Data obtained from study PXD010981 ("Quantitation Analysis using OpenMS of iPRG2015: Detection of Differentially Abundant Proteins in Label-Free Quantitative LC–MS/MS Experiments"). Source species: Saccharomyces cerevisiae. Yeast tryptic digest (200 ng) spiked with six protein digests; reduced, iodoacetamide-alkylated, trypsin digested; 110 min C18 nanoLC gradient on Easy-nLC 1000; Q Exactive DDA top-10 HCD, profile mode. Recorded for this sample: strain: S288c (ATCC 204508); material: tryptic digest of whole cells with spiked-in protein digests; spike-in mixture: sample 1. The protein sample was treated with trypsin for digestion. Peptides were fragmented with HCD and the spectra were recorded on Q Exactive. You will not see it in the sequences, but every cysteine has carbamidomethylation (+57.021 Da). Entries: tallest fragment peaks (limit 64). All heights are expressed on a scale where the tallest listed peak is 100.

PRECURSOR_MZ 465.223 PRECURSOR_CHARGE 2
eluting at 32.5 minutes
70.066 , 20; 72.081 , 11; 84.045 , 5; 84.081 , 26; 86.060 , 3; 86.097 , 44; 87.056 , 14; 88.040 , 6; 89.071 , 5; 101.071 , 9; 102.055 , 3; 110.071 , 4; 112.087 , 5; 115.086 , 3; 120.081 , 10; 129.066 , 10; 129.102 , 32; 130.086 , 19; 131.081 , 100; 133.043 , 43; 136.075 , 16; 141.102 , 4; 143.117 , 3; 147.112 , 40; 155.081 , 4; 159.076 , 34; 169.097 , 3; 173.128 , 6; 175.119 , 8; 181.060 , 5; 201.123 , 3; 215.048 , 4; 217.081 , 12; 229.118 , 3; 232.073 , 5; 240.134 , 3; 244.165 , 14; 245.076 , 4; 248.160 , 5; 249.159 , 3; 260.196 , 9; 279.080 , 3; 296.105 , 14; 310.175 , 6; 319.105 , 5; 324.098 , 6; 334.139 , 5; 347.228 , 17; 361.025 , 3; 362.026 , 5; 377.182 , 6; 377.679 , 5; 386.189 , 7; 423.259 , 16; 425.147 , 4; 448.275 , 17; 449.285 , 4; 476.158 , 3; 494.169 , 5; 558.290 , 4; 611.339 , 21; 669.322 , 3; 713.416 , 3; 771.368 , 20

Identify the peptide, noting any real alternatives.
SACYTSLK
Est. probability: 99%
Lower-ranked matches: -

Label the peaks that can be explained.
147.112  y1
260.196  y2
347.228  y3
448.275  y4
611.339  y5
771.368  y6
386.189  y6 2+
159.076  b2
319.105  b3
129.102  y1-H2O
130.086  y1-NH3
377.182  y6-H2O 2+
131.081  a2
173.128  internal-SL-CO
201.123  internal-SL
232.073  internal-AC
296.105  internal-CY-CO
324.098  internal-CY
425.147  internal-CYT
84.081  imm K-NH3
86.097  imm L/I
133.043  imm C(cam)
136.075  imm Y